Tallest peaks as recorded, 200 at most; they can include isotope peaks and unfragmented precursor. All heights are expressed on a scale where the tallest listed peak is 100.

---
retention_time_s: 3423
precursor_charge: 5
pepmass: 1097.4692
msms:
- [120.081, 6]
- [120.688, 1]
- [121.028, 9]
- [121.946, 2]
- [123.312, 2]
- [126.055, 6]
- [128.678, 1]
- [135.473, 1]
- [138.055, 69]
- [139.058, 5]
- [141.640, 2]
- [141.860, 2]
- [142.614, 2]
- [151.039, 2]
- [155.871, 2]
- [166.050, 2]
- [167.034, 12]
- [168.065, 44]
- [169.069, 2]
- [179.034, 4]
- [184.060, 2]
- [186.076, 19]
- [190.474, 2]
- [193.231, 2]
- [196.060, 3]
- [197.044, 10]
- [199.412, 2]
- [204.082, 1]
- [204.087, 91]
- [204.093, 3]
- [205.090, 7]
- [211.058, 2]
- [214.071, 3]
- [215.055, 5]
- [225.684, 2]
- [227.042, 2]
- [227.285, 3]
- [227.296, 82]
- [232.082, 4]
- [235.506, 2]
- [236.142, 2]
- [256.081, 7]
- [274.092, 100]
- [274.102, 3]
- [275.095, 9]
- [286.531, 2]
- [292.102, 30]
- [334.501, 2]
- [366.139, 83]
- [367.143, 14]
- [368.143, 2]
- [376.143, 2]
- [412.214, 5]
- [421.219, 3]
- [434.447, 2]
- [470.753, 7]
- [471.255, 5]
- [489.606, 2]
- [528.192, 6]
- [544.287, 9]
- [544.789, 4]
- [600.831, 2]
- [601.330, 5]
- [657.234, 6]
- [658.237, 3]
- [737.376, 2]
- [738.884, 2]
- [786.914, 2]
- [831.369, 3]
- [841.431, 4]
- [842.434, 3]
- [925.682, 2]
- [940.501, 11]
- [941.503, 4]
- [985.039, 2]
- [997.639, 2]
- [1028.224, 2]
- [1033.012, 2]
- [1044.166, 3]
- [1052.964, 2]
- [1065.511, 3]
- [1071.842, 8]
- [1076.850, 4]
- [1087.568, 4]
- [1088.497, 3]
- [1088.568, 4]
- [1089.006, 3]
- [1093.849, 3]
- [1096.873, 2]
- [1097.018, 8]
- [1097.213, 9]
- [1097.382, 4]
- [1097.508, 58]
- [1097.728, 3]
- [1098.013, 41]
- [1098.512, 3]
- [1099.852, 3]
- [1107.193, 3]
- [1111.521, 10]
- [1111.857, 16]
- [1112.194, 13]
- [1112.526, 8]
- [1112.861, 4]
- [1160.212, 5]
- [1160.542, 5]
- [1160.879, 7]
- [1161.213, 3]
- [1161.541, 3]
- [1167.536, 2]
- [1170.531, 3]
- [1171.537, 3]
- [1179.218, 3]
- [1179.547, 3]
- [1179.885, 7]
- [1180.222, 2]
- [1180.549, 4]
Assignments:
HexNAc oxonium 204.087
HexHexNAc oxonium 366.139
HexNAc fragment oxonium 138.055
HexNAc-2H2O oxonium 168.065
HexNAc-H2O oxonium 186.076
Y1+++ iso1 1111.857
HexHexNAc oxonium iso1 367.143
Y1+++ iso2 1112.194
b8 940.501
Y1+++ 1111.521
b9++ 544.287
Y1+++ iso3 1112.526
HexNAc oxonium iso1 205.090
Y2+++ iso2 1179.885
b8++ 470.753
imm(F) 120.081
Hex2HexNAc oxonium 528.192
b8++ iso1 471.255
HexNAc fragment oxonium iso1 139.058
b7-H2O++ 412.214
b7 841.431
b9 1087.568
b9 iso1 1088.568
b9++ iso1 544.789
b8 iso1 941.503
b7++ 421.219
Y2+++ 1179.218
y10 iso1 1171.537
internal TDG 274.102
b7 iso1 842.434
Y2+++ iso1 1179.547
y10 1170.531
Y2+++ iso3 1180.222
HexNAc-2H2O oxonium iso1 169.069
HexHexNAc oxonium iso2 368.143
b13++ 737.376
b14++ 786.914
b10++ 600.831
Leading candidate: RHAELSFVFLTDGVTGNDSLHESAHSM[Oxidation]R, glycosylated (about 2353 Da of glycan, composition uncertain), taking the precursor as the M+1 isotope peak - very likely

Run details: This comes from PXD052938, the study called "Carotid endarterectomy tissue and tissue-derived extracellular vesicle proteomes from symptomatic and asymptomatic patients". Sampled organism(s): Homo sapiens. Tissue was pulverised and extracted in RIPA buffer. EVs were isolated by collagenase digestion, size exclusion chromatography and density gradient ultracentrifugation. Digestion used the PreOmics iST kit (Lys-C/trypsin). Label-free LC-MS/MS was run on an Orbitrap Exploris 480. Proteins were cut into peptides with trypsin. Mass spectrometer Orbitrap Exploris 480, fragmentation HCD.